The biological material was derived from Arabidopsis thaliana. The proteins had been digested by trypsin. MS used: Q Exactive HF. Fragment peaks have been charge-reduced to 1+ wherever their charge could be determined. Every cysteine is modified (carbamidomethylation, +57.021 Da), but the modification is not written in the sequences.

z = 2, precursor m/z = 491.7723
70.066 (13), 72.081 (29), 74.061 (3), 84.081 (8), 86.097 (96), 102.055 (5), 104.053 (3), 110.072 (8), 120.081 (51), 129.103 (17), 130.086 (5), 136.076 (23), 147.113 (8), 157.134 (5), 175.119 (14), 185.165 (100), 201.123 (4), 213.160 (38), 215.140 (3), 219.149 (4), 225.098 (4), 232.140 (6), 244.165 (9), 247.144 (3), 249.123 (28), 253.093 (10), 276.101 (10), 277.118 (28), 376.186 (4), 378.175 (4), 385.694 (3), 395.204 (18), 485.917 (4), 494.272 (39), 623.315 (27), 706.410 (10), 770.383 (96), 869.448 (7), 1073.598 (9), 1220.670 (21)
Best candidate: LVFEVYGR
How sure: very high
Other contenders: none close
Formula: C47H71N11O12; Calculated mass: 981.5284 Da; Share of listed intensity explained: 80%; Cleavages seen: 7 of 7; Observed mass: 981.530 Da; Order not shown by the fragments: none
Explained peaks:
mz,ion
185.165,a2
86.097,Imm-L/I
770.383,y6
120.081,Imm-F
494.272,y4
213.160,b2
72.081,Imm-V
277.118,internal-FE
249.123,internal-FE-CO
623.315,y5
136.076,Imm-Y
395.204,y3
175.119,y1
869.448,y7
232.140,y2
102.055,Imm-E
376.186,internal-VFE
378.175,y3-NH3
219.149,internal-VF-CO
385.694,y6++
247.144,internal-VF